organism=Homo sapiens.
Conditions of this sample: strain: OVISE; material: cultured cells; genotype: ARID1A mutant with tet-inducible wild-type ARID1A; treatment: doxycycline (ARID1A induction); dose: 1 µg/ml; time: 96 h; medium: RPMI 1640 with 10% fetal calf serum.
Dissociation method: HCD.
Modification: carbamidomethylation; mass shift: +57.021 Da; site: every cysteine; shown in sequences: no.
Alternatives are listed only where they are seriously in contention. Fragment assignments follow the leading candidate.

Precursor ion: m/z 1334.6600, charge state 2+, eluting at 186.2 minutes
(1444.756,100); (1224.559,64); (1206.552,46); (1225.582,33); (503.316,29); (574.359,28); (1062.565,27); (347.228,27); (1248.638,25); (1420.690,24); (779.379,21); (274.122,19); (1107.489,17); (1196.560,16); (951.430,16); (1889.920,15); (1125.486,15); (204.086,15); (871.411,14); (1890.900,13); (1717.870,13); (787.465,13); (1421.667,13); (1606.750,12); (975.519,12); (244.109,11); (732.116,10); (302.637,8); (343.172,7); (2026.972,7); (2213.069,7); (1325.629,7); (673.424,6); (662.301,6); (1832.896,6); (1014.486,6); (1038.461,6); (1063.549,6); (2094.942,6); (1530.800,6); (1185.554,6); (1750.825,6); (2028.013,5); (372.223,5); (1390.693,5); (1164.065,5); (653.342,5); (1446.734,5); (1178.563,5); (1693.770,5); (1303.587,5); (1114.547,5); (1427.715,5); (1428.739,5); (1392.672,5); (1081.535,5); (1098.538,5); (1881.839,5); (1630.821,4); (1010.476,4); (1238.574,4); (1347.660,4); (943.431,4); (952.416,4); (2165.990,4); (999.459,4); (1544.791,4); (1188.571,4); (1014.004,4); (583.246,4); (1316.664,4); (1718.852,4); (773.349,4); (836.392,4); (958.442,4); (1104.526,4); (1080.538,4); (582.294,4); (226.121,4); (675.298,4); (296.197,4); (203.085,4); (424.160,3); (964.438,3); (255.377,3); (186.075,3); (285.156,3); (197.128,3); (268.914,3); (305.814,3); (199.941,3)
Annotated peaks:
int VP 197.128
b2 244.109
int NVA 285.156
int VPV 296.197
b3 343.172
y3 347.228
y5 503.316
y6 574.359
y7 673.424
b7 779.379
y8 787.465
b8 836.392
b9 951.430
y10 975.519
y20++ 1014.004
b10 1038.461
y11 1062.565
y22-NH3++ 1098.538
b11-H2O 1107.489
b11 1125.486
b24-NH3++ 1196.560
b12-H2O 1206.552
b12 1224.559
y12 1248.638
b13-H2O 1303.587
precursor-H2O++ 1325.629
b14 1420.690
y14-NH3 1427.715
y14 1444.756
b15 1606.750
y16 1630.821
b16 1693.770
y17 1717.870
b17 1750.825
y18 1832.896
b18 1881.839
y19 1889.920
y20 2026.972
b20 2094.942
b21 2165.990
y22 2213.069
Sequences that fit:
#1 GWVLGEHGDSSVPVWSGMNVAGVSLK | confident, 99%
Elemental formula: C119H182N32O36S; Calculated monoisotopic mass: 2667.3115 Da; Precursor error: -2.3 ppm; Backbone bonds with an ion: 19 of 25; From protein: L-lactate dehydrogenase A chain (LDHA, P00338); Protein positions: 187-212; Organism: Homo sapiens; Precursor neutral mass: 2667.305 Da